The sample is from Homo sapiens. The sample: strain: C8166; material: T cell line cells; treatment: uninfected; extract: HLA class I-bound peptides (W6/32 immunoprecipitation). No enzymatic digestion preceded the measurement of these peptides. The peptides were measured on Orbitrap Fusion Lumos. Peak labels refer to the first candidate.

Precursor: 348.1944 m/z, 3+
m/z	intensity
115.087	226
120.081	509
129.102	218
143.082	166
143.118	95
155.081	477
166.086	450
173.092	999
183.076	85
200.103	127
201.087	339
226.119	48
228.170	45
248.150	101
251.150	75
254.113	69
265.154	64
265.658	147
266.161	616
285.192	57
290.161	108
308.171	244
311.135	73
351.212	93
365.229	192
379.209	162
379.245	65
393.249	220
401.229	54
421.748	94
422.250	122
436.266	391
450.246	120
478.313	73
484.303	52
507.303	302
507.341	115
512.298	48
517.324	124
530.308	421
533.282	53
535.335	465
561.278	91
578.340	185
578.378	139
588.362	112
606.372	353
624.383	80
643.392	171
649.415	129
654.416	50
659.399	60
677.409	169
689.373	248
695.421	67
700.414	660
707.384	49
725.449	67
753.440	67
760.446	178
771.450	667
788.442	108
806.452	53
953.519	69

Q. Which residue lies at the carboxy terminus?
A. F = phenylalanine.

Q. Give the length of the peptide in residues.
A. The peptide is 10 residues long.

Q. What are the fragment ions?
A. 115.087 is AA-CO internal, 120.081 is immonium F, 143.082 is AA internal, 166.086 is y1, 173.092 is a2, 183.076 is b2-H2O, 200.103 is AAG internal, 201.087 is b2, 228.170 is KV internal, 251.150 is LH internal, 254.113 is b3-H2O, 265.154 is y2, 265.658 is y4++, 266.161 is HK internal, 308.171 is GLH internal, 365.229 is HKV internal, 379.209 is AGLH internal, 379.245 is LHK internal, 393.249 is y3, 421.748 is y8++, 436.266 is GLHK internal, 478.313 is LHKV internal, 512.298 is y4-H2O, 530.308 is y4, 643.392 is y5, 700.414 is y6, 771.450 is y7, 953.519 is y9-H2O

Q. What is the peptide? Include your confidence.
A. AEAAGLHKVF
Estimated confidence: very high, 99%

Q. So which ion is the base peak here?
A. It is a2 at m/z 173.092: the first 2 residues (AE), charge 1+, minus CO.

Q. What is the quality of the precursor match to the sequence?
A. Calc. m/z 348.1942, error +0.6 ppm.

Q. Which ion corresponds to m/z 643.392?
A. The ion y5 gives the peak at m/z 643.392; it corresponds to the last 5 residues (LHKVF), charge 1+.